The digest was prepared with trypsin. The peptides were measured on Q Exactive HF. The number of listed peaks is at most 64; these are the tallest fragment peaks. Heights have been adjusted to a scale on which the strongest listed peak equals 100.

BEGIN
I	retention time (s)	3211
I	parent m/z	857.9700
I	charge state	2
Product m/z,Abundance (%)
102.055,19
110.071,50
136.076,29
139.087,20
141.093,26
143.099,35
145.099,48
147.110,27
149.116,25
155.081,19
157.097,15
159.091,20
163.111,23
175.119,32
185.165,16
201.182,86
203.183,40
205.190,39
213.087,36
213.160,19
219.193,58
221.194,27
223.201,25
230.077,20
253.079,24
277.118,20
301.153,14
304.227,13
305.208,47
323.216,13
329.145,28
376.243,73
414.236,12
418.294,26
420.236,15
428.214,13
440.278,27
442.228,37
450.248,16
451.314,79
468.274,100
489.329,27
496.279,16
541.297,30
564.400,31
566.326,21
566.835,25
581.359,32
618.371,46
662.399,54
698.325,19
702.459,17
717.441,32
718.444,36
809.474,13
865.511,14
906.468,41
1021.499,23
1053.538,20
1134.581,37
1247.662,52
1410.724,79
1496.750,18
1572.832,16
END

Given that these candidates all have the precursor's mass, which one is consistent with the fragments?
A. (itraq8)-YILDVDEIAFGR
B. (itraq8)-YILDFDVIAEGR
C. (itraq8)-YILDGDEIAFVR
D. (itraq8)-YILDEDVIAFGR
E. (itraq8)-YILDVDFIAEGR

Answer: D
The b and y ions that match come to 9 for A, 8 for B, 8 for C, 11 for D and 8 for E.

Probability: 99%
Fragment assignments:
| m/z | ion |
|---|---|
| 102.055 | immonium E |
| 136.076 | immonium Y |
| 175.119 | y1 |
| 440.278 | a1 |
| 450.248 | y4 |
| 468.274 | b1 |
| 581.359 | b2 |
| 662.399 | y6 |
| 809.474 | b4 |
| 906.468 | y8 |
| 1021.499 | y9 |
| 1053.538 | b6 |
| 1134.581 | y10 |
| 1247.662 | y11 |